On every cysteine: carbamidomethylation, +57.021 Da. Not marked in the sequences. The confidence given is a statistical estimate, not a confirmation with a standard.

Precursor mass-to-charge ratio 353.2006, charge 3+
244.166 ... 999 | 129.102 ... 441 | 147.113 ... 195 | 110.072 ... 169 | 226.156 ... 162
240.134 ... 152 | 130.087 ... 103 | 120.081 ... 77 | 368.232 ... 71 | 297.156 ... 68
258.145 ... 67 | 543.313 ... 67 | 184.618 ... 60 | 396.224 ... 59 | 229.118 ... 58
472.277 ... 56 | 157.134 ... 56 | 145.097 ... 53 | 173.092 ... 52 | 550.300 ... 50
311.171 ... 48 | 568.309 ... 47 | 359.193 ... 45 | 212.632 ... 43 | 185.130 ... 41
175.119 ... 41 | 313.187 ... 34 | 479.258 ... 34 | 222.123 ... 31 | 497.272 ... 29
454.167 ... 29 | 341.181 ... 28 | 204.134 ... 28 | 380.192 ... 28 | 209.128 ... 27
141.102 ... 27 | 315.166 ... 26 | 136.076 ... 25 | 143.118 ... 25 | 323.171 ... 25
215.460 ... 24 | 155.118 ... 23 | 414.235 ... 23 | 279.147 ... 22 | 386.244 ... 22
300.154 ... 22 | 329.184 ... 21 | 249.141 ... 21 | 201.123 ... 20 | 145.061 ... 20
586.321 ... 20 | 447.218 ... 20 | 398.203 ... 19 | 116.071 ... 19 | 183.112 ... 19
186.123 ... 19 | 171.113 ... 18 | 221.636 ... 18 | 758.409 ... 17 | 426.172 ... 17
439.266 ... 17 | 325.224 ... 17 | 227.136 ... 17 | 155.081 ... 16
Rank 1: EKGVTALDPK (99%)
Chemical formula: C46H80N12O16 | Calculated mass: 1056.5815 Da | Precursor error: -1.5 ppm | Cleavages seen: 8 of 9 | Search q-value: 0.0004 | Precursor neutral mass: 1056.580 Da | Residues the ladder does not order: E1-K2
Ions assigned: y1 +K at 147.113, y2 +P at 244.166, y3 +D at 359.193, y4 +L at 472.277, y5 +A at 543.313, b2 +EK at 258.145, b3 +G at 315.166, b4 +V at 414.235, b6 +TA at 586.321, y1-H2O at 129.102, y1-NH3 at 130.087, y2-H2O at 226.156, y2-NH3 at 227.136, y3-H2O at 341.181, b2-H2O at 240.134, b3-H2O at 297.156, b4-H2O at 396.224, b5-H2O at 497.272, b5-H2O²⁺ at 249.141, b6-H2O at 568.309, internal-TA-CO at 145.097, internal-TA-H2O at 155.081, internal-AL-CO at 157.134, internal-TA at 173.092, internal-VT-H2O at 183.112, internal-AL at 185.130, internal-KG at 186.123, internal-VT at 201.123, internal-LD at 229.118, internal-ALD at 300.154, internal-GVTA at 329.184

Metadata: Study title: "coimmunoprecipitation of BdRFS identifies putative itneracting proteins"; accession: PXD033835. The specimen is from Brachypodium distachyon. Sample conditions: material: leaf; health: healthy; extract: co-immunoprecipitation eluate, in-gel trypsin digest. The digestion used trypsin. Instrument and fragmentation method: Q Exactive HF, HCD.